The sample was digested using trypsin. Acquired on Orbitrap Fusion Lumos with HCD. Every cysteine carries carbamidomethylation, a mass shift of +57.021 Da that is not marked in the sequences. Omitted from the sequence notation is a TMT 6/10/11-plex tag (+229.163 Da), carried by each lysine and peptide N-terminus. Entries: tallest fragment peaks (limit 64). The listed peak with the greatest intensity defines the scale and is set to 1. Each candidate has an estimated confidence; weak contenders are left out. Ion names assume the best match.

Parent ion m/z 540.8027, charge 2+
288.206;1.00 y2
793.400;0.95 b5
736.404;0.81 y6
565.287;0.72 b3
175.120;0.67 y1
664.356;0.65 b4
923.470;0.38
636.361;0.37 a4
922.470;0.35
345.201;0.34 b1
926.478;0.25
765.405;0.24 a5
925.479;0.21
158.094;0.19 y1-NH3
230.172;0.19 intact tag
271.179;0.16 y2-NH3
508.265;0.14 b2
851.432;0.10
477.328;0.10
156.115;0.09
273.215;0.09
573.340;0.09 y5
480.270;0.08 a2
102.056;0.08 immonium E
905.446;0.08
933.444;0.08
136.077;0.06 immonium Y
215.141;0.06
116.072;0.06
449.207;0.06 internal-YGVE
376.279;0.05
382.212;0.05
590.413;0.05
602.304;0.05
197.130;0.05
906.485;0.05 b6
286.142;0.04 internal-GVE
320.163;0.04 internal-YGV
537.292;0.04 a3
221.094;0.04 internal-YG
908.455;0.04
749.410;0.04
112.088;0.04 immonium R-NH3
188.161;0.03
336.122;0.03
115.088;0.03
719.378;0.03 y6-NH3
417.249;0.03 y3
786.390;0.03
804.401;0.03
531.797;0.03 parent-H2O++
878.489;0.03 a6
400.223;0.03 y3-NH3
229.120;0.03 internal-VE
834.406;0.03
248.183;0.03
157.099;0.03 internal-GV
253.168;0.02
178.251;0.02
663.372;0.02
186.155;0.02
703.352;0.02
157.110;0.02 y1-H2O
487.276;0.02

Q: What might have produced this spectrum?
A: {"DYGVEIR": "99%"}